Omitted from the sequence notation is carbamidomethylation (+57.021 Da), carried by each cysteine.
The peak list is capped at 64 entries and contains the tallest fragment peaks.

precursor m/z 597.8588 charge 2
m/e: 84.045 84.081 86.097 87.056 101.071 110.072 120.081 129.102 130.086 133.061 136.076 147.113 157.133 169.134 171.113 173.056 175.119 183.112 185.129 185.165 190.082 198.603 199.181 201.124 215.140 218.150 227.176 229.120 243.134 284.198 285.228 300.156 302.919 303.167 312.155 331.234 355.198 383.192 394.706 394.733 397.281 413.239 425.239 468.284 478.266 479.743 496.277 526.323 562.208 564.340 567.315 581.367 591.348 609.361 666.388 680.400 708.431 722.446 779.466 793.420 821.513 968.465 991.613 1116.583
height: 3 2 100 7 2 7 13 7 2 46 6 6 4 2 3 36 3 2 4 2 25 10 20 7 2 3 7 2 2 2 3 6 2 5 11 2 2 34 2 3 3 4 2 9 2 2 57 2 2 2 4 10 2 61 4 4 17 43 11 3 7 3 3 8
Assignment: IPVDAIIVALGN
Estimated confidence: secure
Molecular formula: C55H95N13O16 | Calculated monoisotopic mass: 1193.7020 Da | Matched intensity: 76% | Bond coverage: 8 of 11 | Protein match: NADPH-dependent glutamate synthase (sudA, A0A0B7GTF1) | Protein positions: 421-432 | Observed mass: 1193.703 Da | Cleavage: one end was not made by the enzyme
Assignments: 86.097 -> imm L/I | 609.361 -> b6 | 496.277 -> b5 | 133.061 -> y1 | 722.446 -> b7 | 173.056 -> y2-NH3 | 383.192 -> PVDA internal | 190.082 -> y2 | 199.181 -> II-CO internal | 312.155 -> PVD internal | 581.367 -> a6 | 468.284 -> a5 | 821.513 -> b8 | 227.176 -> II internal | 87.056 -> imm N | 300.156 -> DAI internal | 303.167 -> y3 | 413.239 -> DAII internal | 157.133 -> AI-CO internal | 185.129 -> AI internal | 171.113 -> VA internal | 397.281 -> AIIV internal | 425.239 -> b4 | 284.198 -> IVA internal | 478.266 -> b5-H2O | 591.348 -> b6-H2O

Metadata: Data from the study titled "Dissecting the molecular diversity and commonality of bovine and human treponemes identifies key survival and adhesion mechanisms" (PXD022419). Sample details: organism: Treponema phagedenis; material: cell pellet. Proteins were cut into peptides with trypsin. The instrument was Q Exactive.